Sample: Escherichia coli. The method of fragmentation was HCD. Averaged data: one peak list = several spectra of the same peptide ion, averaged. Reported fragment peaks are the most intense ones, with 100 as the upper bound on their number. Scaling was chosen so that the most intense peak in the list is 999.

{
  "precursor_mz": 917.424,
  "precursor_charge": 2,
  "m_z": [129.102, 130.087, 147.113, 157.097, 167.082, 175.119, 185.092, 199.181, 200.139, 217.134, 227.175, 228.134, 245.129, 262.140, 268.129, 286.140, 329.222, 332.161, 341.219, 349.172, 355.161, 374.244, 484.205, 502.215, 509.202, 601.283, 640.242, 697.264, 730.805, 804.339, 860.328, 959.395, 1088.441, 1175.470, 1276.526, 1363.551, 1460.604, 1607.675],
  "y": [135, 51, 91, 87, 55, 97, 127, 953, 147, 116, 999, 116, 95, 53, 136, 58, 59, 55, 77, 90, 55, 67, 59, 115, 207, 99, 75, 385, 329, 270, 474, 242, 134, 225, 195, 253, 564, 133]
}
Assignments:
  147.113 y1+ +K
  262.140 y2+ +D
  349.172 y3+ +S
  509.202 y4+ +C[Carbamidomethyl]
  640.242 y5+ +M
  697.264 y6+ +G
  860.328 y7+ +Y
  959.395 y8+ +V
  1088.441 y9+ +E
  1175.470 y10+ +S
  1276.526 y11+ +T
  1363.551 y12+ +S
  1460.604 y13+ +P
  730.805 y13++
  1607.675 y14+ +F
  804.339 y14++
  227.175 b2+ +II
  374.244 b3+ +F
  129.102 y1-H2O+
  130.087 y1-NH3+
  199.181 a2+
  157.097 int PS-CO
  167.082 int PS-H2O
  185.092 int PS
  217.134 int FP-CO
  245.129 int FP
  268.129 int PST-H2O
  286.140 int PST
  332.161 int FPS
  502.215 int PSTSE
  601.283 int PSTSEV
Rank 1: IIFPSTSEVYGMC[Carbamidomethyl]SDK [99%]
Modifications: carbamidomethylation on C13 | Theoretical neutral mass: 1832.8325 Da | Share of listed intensity explained: 92% | Order taken from the database: none